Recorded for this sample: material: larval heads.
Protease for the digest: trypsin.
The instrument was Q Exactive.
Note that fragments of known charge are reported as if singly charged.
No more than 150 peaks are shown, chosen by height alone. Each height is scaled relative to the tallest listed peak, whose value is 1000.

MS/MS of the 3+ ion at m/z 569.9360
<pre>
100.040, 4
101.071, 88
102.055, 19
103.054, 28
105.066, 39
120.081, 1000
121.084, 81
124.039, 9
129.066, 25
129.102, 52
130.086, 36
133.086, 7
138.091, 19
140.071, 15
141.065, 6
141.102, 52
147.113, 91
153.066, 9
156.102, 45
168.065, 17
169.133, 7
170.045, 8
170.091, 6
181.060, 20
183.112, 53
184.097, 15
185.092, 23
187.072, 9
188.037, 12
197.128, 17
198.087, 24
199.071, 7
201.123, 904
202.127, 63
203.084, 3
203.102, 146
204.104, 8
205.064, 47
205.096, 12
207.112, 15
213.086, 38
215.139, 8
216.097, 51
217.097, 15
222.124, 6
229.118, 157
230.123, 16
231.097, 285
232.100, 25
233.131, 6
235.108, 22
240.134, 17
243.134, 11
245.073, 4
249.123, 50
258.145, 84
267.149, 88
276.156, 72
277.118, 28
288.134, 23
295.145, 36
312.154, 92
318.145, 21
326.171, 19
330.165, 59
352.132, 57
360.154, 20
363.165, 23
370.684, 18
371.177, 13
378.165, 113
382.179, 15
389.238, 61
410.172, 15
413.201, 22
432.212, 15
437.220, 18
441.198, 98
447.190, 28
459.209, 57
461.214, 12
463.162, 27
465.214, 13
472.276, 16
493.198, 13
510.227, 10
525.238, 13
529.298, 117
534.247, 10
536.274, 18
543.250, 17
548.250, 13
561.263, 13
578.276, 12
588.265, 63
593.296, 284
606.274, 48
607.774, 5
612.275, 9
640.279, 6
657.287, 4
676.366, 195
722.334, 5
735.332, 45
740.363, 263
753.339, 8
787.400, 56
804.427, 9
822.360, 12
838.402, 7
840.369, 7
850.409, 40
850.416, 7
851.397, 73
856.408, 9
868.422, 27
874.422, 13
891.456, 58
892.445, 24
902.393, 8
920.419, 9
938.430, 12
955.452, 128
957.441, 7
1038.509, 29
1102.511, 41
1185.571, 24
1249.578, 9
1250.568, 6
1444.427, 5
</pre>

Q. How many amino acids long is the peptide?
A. Number of residues: 14.

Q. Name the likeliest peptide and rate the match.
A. {"DLTEFFSQFGM[+15.9949]IEK": 0.99}

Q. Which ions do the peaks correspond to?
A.
mz,ion
101.071,imm(Q)
102.055,imm(E)
120.081,imm(F)
121.084,imm(F) 13C
129.102,y1-H2O
130.086,y1-NH3
147.113,y1
197.128,internal LT-H2O
198.087,internal SQ-H2O
201.123,a2
202.127,a2 13C
203.102,internal TE-CO
204.104,internal TE-CO 13C
205.064,internal GM[+15.9949]
205.096,internal FG
207.112,internal FS-CO
213.086,internal TE-H2O
215.139,internal LT
216.097,internal SQ
217.097,internal FS-H2O
229.118,b2
230.123,b2 13C
231.097,internal TE
232.100,internal TE 13C
235.108,internal FS
243.134,internal IE
249.123,internal EF-CO
258.145,y2-H2O
267.149,internal FF-CO
276.156,y2
277.118,internal EF
295.145,internal FF
312.154,b3-H2O
318.145,internal GM[+15.9949]I
330.165,b3
352.132,internal FGM[+15.9949]
360.154,internal TEF-H2O
363.165,internal FSQ
370.684,y6 2+
378.165,internal TEF
389.238,y3
441.198,b4-H2O
447.190,internal GM[+15.9949]IE
459.209,b4
465.214,internal FGM[+15.9949]I
472.276,y4-CH4SO
529.298,y5-CH4SO
536.274,y4
543.250,y9-NH3 2+
588.265,b5-H2O
593.296,y5
606.274,b5
676.366,y6-CH4SO
735.332,b6-H2O
740.363,y6
753.339,b6
804.427,y7-CH4SO
822.360,b7-H2O
840.369,b7
850.409,y7-H2O
851.397,y7-NH3
868.422,y7
891.456,y8-CH4SO
938.430,y8-NH3
955.452,y8

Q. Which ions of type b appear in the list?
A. b2, b3, b4, b5, b6 and b7.

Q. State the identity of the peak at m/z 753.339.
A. m/z 753.339, ion b6, the first 6 residues (DLTEFF), charge 1+.

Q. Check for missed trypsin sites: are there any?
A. No missed sites.